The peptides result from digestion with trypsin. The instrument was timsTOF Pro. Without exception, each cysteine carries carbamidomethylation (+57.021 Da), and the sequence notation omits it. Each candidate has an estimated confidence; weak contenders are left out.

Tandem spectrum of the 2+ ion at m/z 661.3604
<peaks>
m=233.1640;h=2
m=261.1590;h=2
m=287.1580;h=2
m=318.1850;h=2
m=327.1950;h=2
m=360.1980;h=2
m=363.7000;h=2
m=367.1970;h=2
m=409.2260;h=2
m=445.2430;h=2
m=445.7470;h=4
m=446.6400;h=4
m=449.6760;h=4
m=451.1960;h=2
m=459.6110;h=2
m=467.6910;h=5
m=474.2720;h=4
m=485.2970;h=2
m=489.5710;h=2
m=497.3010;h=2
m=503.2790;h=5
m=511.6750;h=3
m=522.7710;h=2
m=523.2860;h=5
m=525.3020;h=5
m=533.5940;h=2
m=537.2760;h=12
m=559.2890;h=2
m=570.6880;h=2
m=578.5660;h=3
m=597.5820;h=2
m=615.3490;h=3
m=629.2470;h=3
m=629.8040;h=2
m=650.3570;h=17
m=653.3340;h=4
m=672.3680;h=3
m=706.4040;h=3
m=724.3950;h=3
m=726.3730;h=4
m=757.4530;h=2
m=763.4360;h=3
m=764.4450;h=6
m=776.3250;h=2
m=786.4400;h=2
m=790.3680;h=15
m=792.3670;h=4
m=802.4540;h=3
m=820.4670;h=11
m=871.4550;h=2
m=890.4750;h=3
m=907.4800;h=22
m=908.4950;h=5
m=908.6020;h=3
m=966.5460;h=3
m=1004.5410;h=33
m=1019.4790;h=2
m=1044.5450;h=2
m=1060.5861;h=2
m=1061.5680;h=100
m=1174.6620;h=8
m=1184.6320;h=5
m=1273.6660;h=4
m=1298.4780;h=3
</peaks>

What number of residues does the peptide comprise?
It contains 12 residues.

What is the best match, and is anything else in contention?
{"FIGPSGLLQAYR": 0.99}

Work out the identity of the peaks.
233.16 [a2+], 261.16 [b2+], 318.19 [b3+], 409.23 [y3+], 445.24 [y8-H2O++], 445.75 [y8-NH3++], 522.77 [y10-NH3++], 537.28 [y4+], 559.29 [b6+], 650.36 [y5+], 672.37 [b7+], 763.44 [y6+], 820.47 [y7+], 890.48 [y8-NH3+], 966.55 [b10-H2O+], 1004.54 [y9+], 1044.55 [y10-NH3+], 1061.57 [y10+], 1174.66 [y11+]

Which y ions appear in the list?
y3, y4, y5, y6, y7, y9, y10 and y11.

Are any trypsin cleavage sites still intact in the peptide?
None present.

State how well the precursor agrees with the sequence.
Calc. m/z 661.3668, error -9.7 ppm.